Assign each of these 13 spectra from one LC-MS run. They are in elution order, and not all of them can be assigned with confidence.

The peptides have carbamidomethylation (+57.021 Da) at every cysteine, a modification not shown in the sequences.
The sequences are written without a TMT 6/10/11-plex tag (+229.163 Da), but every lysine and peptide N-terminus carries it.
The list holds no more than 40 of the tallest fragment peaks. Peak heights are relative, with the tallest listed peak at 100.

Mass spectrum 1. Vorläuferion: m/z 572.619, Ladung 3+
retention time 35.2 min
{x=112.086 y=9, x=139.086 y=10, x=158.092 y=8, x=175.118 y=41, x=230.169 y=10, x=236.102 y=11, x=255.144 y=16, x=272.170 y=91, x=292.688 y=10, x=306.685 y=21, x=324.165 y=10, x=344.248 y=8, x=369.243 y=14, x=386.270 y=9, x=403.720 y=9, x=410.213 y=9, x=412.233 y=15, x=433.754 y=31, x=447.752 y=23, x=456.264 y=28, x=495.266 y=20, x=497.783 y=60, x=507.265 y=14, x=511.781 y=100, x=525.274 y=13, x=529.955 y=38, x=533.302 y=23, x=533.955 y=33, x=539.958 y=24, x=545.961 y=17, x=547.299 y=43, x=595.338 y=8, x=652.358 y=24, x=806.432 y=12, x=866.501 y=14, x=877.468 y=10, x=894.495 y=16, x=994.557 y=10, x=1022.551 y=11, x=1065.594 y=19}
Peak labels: 112.086 imm(R-NH3) | 158.092 y1-NH3 | 175.118 y1 | 230.169 whole tag | 255.144 y2-NH3 | 272.170 y2 | 306.685 b3^2 | 386.270 b1 | 403.720 b6-NH3^2 | 412.233 b6^2 | 447.752 b7^2 | 511.781 b8^2 | 525.274 y5-H3PO4 | 539.958 parent-H3PO4^3 | 547.299 b9^2 | 595.338 b3-NH3 | 652.358 b4-NH3 | 806.432 b6-NH3 | 866.501 a7 | 877.468 b7-NH3 | 894.495 b7 | 994.557 a8 | 1022.551 b8
ID: RPEGPGAQAPSS[Phospho]PR
Probability: 90%
Close rivals: RPEGPGAQAPS[Phospho]SPR (confidence 5%)
Localization is not certain.
Monoisotopic mass: 1714.8355 Da | Intensity explained: 60%

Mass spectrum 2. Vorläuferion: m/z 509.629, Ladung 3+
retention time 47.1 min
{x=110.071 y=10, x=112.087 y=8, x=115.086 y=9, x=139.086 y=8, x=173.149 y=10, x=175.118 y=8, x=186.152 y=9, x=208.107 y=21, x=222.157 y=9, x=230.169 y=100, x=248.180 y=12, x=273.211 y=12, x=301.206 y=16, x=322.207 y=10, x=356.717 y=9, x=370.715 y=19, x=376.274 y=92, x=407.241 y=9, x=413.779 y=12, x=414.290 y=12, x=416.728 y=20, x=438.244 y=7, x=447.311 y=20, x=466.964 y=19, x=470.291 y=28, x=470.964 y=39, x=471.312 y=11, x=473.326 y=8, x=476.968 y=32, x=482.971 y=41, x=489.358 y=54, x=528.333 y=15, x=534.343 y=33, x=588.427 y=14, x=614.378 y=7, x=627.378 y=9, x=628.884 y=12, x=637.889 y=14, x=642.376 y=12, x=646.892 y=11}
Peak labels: 112.087 imm(R-NH3) | 230.169 whole tag | 370.715 b5-H3PO4^2 | 376.274 y1 | 470.291 b2-NH3 | 476.968 parent-H3PO4^3 | 489.358 y2 | 588.427 y3
ID: TRPSS[Phospho]TVIK
Probability: 50%
Close rivals: TRPS[Phospho]STVIK (confidence 35%); T[Phospho]RPSSTVIK (confidence 5%)
Localization is not certain.

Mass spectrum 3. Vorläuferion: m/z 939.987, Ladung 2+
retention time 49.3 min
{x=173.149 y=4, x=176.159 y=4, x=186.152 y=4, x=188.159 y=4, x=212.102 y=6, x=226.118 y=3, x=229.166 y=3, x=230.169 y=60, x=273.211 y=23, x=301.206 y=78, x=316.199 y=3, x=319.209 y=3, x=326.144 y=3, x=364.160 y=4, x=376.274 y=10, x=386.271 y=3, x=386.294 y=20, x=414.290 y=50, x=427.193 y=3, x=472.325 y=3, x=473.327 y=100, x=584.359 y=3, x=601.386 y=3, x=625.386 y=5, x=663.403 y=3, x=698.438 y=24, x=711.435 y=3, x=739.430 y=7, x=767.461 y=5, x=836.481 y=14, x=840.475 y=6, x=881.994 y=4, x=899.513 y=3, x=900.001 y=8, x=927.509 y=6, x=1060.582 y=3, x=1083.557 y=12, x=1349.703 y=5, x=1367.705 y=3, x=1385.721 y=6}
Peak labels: 212.102 PN internal | 226.118 PQ internal | 230.169 whole tag | 273.211 a1 | 301.206 b1 | 326.144 PNN internal | 376.274 y1 | 386.294 a2 | 414.290 b2 | 427.193 PNNT internal | 473.327 y2 | 584.359 y3-NH3 | 601.386 y3 | 625.386 b4 | 698.438 y4 | 711.435 a5 | 739.430 b5 | 767.461 y5-H3PO4 | 840.475 b6 | 899.513 a7 | 927.509 b7 | 1083.557 b9-H3PO4 | 1367.705 y11-H3PO4
ID: ALPNNTSSS[Phospho]PQPK
Probability: 95%
Monoisotopic mass: 1877.9654 Da | Intensity explained: 85%

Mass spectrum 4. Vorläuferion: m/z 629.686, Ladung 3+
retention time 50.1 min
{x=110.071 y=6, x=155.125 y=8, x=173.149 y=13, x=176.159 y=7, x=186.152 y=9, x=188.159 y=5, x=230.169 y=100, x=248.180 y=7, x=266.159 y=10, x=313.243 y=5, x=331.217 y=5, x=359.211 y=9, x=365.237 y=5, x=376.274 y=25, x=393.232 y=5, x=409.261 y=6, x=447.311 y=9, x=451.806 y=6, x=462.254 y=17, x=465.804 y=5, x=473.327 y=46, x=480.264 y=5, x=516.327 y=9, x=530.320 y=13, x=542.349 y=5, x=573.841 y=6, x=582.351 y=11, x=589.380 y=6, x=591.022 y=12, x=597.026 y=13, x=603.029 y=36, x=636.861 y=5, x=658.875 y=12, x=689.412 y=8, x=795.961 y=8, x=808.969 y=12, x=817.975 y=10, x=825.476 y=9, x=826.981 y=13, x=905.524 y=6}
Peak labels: 230.169 whole tag | 331.217 a1 | 359.211 b1 | 376.274 y1 | 409.261 b3^2 | 465.804 b4^2 | 473.327 y2 | 530.320 b5^2 | 542.349 y3-H3PO4 | 573.841 b6^2 | 597.026 parent-H3PO4^3 | 658.875 b8-H3PO4^2
ID: ETKLESTS[Phospho]PK
Probability: 90%
Close rivals: ETKLEST[Phospho]SPK (confidence 5%)
Localization is not certain.
Monoisotopic mass: 1886.0370 Da | Intensity explained: 49%

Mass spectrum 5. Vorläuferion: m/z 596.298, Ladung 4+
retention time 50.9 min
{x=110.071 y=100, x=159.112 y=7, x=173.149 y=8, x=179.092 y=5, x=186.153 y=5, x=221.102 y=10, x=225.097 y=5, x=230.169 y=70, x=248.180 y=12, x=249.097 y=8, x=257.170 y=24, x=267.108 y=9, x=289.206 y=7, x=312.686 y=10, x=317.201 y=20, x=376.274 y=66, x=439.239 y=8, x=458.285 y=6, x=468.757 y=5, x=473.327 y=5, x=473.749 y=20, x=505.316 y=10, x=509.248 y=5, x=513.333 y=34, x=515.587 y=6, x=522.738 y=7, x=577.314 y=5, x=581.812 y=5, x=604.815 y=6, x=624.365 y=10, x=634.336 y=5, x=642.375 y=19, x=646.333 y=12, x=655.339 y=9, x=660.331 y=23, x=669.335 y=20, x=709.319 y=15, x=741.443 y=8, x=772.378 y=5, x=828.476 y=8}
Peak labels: 110.071 imm(H) | 225.097 HS internal | 230.169 whole tag | 249.097 EH-H2O internal | 257.170 y2^2 | 267.108 EH internal | 289.206 a1 | 312.686 y3-H2O^2 | 317.201 b1 | 376.274 y1 | 439.239 b6^2 | 473.749 b7-H3PO4^2 | 513.333 y2 | 522.738 b7^2 | 577.314 b3 | 624.365 y3-H2O | 634.336 b4 | 642.375 y3 | 660.331 b10-H3PO4^2 | 709.319 b10^2 | 741.443 y4 | 772.378 b12-H3PO4^2 | 828.476 y5
ID: SPYGSRS[Phospho]PFEHSVEHK
Probability: 95%
Monoisotopic mass: 2381.1571 Da | Intensity explained: 78%

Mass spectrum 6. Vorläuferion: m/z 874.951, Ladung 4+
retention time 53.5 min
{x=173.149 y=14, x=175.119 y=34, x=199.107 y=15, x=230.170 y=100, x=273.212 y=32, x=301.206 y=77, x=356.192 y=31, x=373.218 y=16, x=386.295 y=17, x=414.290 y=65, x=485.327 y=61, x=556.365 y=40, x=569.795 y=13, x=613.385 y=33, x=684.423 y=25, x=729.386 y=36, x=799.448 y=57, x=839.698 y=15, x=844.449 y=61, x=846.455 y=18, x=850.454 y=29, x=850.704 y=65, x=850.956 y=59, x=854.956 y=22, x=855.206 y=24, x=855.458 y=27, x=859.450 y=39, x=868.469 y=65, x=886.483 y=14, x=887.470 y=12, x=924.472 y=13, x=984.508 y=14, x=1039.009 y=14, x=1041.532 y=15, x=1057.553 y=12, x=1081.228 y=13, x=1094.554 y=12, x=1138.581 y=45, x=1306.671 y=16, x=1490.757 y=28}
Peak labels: 175.119 y1 | 199.107 TP internal | 230.170 whole tag | 273.212 a1 | 301.206 b1 | 356.192 y3-NH3 | 373.218 y3 | 386.295 a2 | 414.290 b2 | 485.327 b3 | 556.365 b4 | 569.795 y12^2 | 613.385 b5 | 684.423 b6 | 729.386 y7 | 799.448 b7 | 850.454 parent-H3PO4^4 | 850.704 parent-H3PO4^4 13C | 850.956 parent-H3PO4^4 13C2 | 859.450 y18^2 | 868.469 b8-H2O | 886.483 b8 | 984.508 y10 | 1041.532 y11 | 1138.581 y12 | 1306.671 y14 | 1490.757 y16
ID: ALAAGADSPKT[Phospho]EEARPSPAPGPGTPTGTPTR
Probability: 55%
Close rivals: ALAAGADS[Phospho]PKTEEARPSPAPGPGTPTGTPTR (confidence 35%); ALAAGADSPKTEEARPS[Phospho]PAPGPGTPTGTPTR (confidence 10%)
Localization is not certain.

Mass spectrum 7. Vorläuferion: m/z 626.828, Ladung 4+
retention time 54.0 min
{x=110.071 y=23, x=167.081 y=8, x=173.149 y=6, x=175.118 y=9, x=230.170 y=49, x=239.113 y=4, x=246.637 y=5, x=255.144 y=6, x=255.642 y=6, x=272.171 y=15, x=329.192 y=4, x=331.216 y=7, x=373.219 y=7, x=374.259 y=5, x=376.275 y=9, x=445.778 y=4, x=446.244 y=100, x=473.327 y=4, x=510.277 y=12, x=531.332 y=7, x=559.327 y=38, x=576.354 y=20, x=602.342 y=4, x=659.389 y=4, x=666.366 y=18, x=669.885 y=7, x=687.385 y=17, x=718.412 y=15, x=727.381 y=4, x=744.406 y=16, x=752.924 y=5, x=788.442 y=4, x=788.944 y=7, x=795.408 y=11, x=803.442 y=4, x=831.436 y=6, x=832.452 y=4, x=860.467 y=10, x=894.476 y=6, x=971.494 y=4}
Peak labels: 110.071 imm(H) | 175.118 y1 | 230.170 whole tag | 239.113 HT internal | 246.637 y4-H2O^2 | 255.144 y2-NH3 | 255.642 y4^2 | 272.171 y2 | 331.216 b1 | 373.219 y3 | 446.244 b2 | 510.277 y4 | 531.332 a3 | 559.327 b3 | 659.389 a4 | 666.366 y6 | 669.885 y10^2 | 687.385 b4 | 718.412 y11^2 | 727.381 b5-NH3 | 744.406 b5 | 752.924 y12-H3PO4^2 | 788.442 y13-H3PO4^2 | 788.944 y13-H3PO4^2 13C | 795.408 y7 | 803.442 a6 | 831.436 b6 | 860.467 y15-H3PO4^2 | 894.476 y8 | 971.494 b8-H3PO4
ID: TDLQGSAS[Phospho]PSKVEGVHTPR
Probability: 99%
Monoisotopic mass: 2503.2838 Da | Intensity explained: 86%

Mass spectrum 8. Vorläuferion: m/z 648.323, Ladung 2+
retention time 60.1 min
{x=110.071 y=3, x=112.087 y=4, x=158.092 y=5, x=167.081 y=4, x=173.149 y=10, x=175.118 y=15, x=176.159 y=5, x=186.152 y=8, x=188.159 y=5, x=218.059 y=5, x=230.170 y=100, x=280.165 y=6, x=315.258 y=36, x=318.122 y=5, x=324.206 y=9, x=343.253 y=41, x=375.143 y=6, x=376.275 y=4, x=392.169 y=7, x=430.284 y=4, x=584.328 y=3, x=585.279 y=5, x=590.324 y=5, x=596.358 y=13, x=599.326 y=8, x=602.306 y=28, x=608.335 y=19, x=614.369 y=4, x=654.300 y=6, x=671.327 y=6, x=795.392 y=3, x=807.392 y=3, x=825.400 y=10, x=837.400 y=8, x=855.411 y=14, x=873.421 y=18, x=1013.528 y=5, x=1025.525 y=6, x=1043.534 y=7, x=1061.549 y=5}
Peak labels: 112.087 imm(R-NH3) | 158.092 y1-NH3 | 175.118 y1 | 218.059 GC internal | 230.170 whole tag | 315.258 a1 | 318.122 y2-NH3 | 343.253 b1 | 375.143 y3-NH3 | 392.169 y3 | 585.279 y5-NH3 | 596.358 b4-H3PO4 | 599.326 parent-H3PO4^2 | 602.306 y5 | 671.327 y6-H3PO4 | 855.411 y8-H3PO4
ID: LPSS[Phospho]PLGCR
Probability: 95%
Monoisotopic mass: 1294.6308 Da | Intensity explained: 65%

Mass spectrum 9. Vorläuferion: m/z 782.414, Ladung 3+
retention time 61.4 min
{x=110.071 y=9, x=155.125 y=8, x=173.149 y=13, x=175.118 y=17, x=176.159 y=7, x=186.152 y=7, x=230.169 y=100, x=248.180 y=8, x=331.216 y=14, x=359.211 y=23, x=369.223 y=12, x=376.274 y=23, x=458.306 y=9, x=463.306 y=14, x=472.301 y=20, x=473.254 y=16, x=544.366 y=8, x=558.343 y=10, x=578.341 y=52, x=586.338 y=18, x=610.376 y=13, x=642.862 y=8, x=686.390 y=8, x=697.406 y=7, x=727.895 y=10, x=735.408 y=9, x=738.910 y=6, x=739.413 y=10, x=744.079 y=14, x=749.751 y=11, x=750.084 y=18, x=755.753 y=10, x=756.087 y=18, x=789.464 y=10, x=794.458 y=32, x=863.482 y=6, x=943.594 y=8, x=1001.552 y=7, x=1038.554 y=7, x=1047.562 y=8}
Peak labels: 230.169 whole tag | 331.216 a1 | 359.211 b1 | 376.274 y1 | 463.306 y2 | 472.301 b4^2 | 473.254 b2 | 558.343 a3 | 586.338 b3 | 610.376 y3 | 697.406 y4 | 749.751 parent-H3PO4^3 | 750.084 parent-H3PO4^3 13C | 794.458 y5 | 863.482 y6-H3PO4 | 943.594 b4
ID: ENIKPNETS[Phospho]PSFSK
Probability: 95%
Close rivals: ENIKPNET[Phospho]SPSFSK (confidence 5%)
Localization is not certain.
Monoisotopic mass: 2344.2284 Da | Intensity explained: 55%

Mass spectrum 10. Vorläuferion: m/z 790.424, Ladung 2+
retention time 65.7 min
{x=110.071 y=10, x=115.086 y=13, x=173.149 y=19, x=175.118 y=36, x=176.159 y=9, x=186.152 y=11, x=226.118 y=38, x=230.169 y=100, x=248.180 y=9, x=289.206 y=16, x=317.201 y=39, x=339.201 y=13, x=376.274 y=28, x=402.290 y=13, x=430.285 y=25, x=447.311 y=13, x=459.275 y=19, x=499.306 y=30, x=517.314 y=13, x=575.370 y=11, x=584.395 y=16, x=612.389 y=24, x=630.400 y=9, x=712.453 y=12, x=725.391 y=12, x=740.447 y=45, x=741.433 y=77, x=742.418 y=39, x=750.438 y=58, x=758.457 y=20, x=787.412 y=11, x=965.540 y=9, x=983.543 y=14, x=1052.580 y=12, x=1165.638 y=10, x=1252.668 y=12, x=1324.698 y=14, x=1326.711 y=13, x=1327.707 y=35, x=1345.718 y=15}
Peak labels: 175.118 y1 | 226.118 QP internal | 230.169 whole tag | 289.206 a1 | 317.201 b1 | 339.201 LQP internal | 402.290 a2 | 430.285 b2 | 499.306 b3-H3PO4 | 612.389 b4-H3PO4 | 725.391 y6-NH3 | 740.447 b5-H3PO4 | 741.433 parent-H3PO4^2 | 742.418 y6 | 965.540 y8-H2O | 1052.580 y9-H3PO4
ID: SLS[Phospho]LQPQLTQR
Probability: 98%
Monoisotopic mass: 1578.8334 Da | Intensity explained: 57%

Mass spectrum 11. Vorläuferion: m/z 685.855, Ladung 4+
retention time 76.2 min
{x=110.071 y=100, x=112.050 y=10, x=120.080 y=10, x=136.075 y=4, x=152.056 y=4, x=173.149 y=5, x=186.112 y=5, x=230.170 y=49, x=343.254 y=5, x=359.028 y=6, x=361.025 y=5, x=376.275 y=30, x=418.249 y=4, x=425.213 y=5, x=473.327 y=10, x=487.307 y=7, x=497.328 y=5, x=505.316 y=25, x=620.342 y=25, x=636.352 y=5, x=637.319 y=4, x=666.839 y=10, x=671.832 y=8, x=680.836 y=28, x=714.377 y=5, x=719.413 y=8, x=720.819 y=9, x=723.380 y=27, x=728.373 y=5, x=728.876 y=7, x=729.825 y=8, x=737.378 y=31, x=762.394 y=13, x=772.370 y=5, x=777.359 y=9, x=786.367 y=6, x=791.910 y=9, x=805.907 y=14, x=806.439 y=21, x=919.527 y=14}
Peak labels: 110.071 imm(H) | 120.080 imm(F) | 230.170 whole tag | 376.275 y1 | 418.249 b2 | 487.307 y2-H2O | 505.316 y2 | 620.342 y3 | 636.352 b4 | 637.319 b10-H3PO4^2 | 680.836 b11-H3PO4^2 | 719.413 y4 | 720.819 b11-H2O^2 | 729.825 b11^2 | 737.378 b12-H3PO4^2 | 762.394 b6-H3PO4 | 777.359 b12-H2O^2 | 786.367 b12^2 | 805.907 b13-H3PO4^2 | 806.439 y5 | 919.527 y6
ID: STFAGS[Phospho]PERESIHILSVDEK
Probability: 95%
Monoisotopic mass: 2739.3886 Da | Intensity explained: 75%

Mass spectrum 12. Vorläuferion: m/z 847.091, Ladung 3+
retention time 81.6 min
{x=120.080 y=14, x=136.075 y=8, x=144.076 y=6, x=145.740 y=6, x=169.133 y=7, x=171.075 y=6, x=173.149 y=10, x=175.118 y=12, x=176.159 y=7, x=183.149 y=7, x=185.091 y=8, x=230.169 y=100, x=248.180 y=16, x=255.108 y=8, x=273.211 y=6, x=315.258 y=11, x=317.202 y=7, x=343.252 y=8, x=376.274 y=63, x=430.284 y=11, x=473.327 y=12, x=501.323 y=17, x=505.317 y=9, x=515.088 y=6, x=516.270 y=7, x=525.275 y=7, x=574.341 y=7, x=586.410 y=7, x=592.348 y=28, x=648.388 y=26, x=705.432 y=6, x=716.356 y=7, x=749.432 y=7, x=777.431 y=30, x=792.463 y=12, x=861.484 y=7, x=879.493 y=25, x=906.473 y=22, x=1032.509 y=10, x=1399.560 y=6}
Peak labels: 120.080 imm(F) | 230.169 whole tag | 317.202 b1 | 376.274 y1 | 430.284 b2 | 473.327 a3 | 501.323 b3 | 505.317 y2 | 574.341 y3-H2O | 592.348 y3 | 648.388 b4 | 705.432 y4 | 749.432 a5 | 777.431 b5 | 792.463 y5 | 861.484 y6-H2O | 879.493 y6 | 906.473 b6 | 1032.509 b8-H3PO4
ID: SLAFEEGS[Phospho]QSTTISSLSEK
Probability: 45%
Close rivals: SLAFEEGSQS[Phospho]TTISSLSEK (confidence 20%); SLAFEEGSQST[Phospho]TISSLSEK (confidence 15%); SLAFEEGSQSTT[Phospho]ISSLSEK (confidence 10%)
Localization is not certain.

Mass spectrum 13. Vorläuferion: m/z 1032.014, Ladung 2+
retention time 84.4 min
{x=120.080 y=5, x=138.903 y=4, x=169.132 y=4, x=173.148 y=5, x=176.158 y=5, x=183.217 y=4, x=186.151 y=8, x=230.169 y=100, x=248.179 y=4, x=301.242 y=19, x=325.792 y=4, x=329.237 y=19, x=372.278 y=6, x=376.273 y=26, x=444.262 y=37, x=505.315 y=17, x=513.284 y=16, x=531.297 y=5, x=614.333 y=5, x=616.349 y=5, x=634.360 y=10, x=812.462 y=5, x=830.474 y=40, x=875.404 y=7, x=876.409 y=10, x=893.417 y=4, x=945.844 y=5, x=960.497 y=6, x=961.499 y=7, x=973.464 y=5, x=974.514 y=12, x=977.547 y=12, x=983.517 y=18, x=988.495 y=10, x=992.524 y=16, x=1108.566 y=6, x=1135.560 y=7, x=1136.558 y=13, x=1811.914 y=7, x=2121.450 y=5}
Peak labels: 120.080 imm(F) | 230.169 whole tag | 301.242 a1 | 329.237 b1 | 376.273 y1 | 444.262 b2 | 505.315 y2 | 513.284 b3-H2O | 531.297 b3 | 614.333 b4-H3PO4 | 616.349 y3-H2O | 634.360 y3 | 812.462 y5-H2O | 830.474 y5 | 875.404 b6-H3PO4 | 977.547 y6 | 988.495 b7-H3PO4 | 1135.560 b8-H3PO4
ID: VDST[Phospho]TCLFPVEEK
Probability: 65%
Close rivals: VDSTT[Phospho]CLFPVEEK (confidence 20%); VDS[Phospho]TTCLFPVEEK (confidence 10%)
Localization is not certain.

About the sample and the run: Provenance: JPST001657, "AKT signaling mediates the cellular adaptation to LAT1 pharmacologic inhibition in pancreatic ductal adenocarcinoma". Taxon: Homo sapiens. The study asks how pancreatic cancer cells adapt to pharmacologic inhibition of the amino acid transporter LAT1. MIA PaCa-2 cells were treated with the LAT1 inhibitor JPH203, and a second experiment combined it with the AKT inhibitor MK-2206. Each experiment is one TMT-multiplexed set: the phosphoproteomics set was enriched by IMAC and run as several fractions, and the combination set was run as two runs. Proteolysis: trypsin. Instrument of acquisition: Q Exactive.